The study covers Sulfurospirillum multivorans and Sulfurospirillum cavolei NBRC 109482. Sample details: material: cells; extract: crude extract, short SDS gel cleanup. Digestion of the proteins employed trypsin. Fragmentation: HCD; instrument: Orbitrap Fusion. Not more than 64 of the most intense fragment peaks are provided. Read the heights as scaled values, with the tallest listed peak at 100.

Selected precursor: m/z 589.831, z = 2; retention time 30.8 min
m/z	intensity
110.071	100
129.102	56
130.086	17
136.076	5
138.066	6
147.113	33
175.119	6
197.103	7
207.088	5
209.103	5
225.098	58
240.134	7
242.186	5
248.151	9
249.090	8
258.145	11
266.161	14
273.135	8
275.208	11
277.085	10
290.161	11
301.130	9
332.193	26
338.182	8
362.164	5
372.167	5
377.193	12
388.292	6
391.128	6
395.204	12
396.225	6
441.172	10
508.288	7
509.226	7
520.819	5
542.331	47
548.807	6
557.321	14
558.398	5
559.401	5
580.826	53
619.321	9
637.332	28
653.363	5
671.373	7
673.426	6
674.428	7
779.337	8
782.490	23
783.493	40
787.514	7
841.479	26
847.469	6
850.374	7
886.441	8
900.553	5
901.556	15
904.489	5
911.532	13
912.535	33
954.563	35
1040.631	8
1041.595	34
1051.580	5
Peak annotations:
147.113,y1+
332.193,y3+
542.331,y5+
671.373,y6+
841.479,y8+
954.563,y9+
1041.595,y10+
225.098,b2+
338.182,b3+
395.204,b4+
508.288,b5+
637.332,b6+
847.469,b8+
904.489,b9+
129.102,y1-H2O+
130.086,y1-NH3+
258.145,y2-NH3+
653.363,y6-H2O+
207.088,b2-H2O+
377.193,b4-H2O+
619.321,b6-H2O+
197.103,a2+
580.826,p-H2O++
396.225,internal PIGQ
110.071,imm(H)
Peptide matches:
1) HSLGLEPIGQK, probability 99%
Matched intensity: 62%
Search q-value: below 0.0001
From protein: phosphoglycolate phosphatase (gph1, A0AA86DZE0)
Precursor neutral mass: 1177.647 Da
Probable co-eluting peptide: M(+15.99)ENLDAVLKK, charge 2, m/z 588.82; its peaks: y2+ 275.208, b2+ 277.085, y3+ 388.292, b3+ 391.128, y5+ 558.398, y6+ 673.426, y8+ 900.553